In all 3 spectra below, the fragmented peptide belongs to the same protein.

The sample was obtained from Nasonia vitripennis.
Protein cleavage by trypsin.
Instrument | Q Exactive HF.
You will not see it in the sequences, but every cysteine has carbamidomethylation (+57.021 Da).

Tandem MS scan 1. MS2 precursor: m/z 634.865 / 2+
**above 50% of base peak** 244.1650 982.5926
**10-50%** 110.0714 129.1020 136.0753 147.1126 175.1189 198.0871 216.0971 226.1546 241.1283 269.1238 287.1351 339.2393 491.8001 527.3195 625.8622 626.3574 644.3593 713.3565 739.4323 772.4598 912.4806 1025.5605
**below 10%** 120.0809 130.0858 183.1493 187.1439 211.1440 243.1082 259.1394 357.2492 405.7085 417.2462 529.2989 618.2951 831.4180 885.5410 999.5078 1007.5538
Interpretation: GGTAPLKGTELPK 0.99
Identified fragments: 129.1020 y1-H2O, 130.0858 y1-NH3, 147.1126 y1, 183.1493 int(PL-CO), 198.0871 b3-H2O, 211.1440 int(PL), 216.0971 b3, 226.1546 y2-H2O, 244.1650 y2, 259.1394 a4, 269.1238 b4-H2O, 287.1351 b4, 339.2393 y3-H2O, 357.2492 y3, 491.8001 y9++, 527.3195 y10++, 625.8622 precursor-H2O++, 644.3593 y6, 772.4598 y7, 885.5410 y8, 912.4806 b10, 982.5926 y9, 1007.5538 b11-H2O, 1025.5605 b11

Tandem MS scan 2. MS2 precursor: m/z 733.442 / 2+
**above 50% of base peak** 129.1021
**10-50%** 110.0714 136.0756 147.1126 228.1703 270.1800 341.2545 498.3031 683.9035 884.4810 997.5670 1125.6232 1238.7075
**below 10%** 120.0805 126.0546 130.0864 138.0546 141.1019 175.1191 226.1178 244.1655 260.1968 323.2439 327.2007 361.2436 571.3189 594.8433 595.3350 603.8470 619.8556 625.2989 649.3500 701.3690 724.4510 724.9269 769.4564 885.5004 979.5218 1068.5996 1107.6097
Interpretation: VKLGALDATVHTIK 0.99
Identified fragments: 110.0714 immonium H, 129.1021 y1-H2O, 130.0864 y1-NH3, 147.1126 y1, 228.1703 b2, 260.1968 y2, 323.2439 b3-H2O, 341.2545 b3, 361.2436 y3, 498.3031 y4, 594.8433 b12-H2O++, 595.3350 b12-NH3++, 603.8470 b12++, 619.8556 y12++, 683.9035 y13++, 724.9269 precursor-NH3++, 769.4564 y7, 884.4810 y8, 997.5670 y9, 1068.5996 y10, 1107.6097 y11-H2O, 1125.6232 y11, 1238.7075 y12

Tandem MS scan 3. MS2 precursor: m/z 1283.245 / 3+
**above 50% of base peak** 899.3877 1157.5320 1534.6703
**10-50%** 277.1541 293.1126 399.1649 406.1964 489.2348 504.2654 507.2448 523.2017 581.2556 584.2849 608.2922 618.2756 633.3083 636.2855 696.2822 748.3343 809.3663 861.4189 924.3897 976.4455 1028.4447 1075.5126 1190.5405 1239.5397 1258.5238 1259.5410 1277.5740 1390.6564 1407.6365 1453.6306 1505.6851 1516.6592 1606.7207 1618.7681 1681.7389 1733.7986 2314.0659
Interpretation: IYETEPWDGKDAEPPQEEDIDLSDVDLDEKDEL 0.99
Identified fragments: 277.1541 b2, 293.1126 int(YE), 399.1649 int(PWD), 406.1964 b3, 489.2348 b4-H2O, 504.2654 y4, 507.2448 b4, 523.2017 int(YETE), 581.2556 int(PPQEE), 584.2849 int(PWDGK), 608.2922 a5, 618.2756 b5-H2O, 633.3083 y5, 636.2855 b5, 696.2822 int(PPQEED), 748.3343 y6, 861.4189 y7, 976.4455 y8, 1075.5126 y9, 1157.5320 y20++, 1190.5405 y10, 1277.5740 y11, 1390.6564 y12, 1407.6365 y25++, 1505.6851 y13, 1516.6592 b13-H2O, 1534.6703 b13, 1606.7207 y28++, 1618.7681 y14, 1733.7986 y15

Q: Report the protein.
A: Protein disulfide-isomerase A6 homolog (100113567, A0A7M7LJ81).

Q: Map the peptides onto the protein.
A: VKLGALDATVHTIK (210-223), GGTAPLKGTELPK (392-404), IYETEPWDGKDAEPPQEEDIDLSDVDLDEKDEL (405-437).

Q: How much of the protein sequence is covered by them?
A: 14% coverage, from 60 of 437 residues.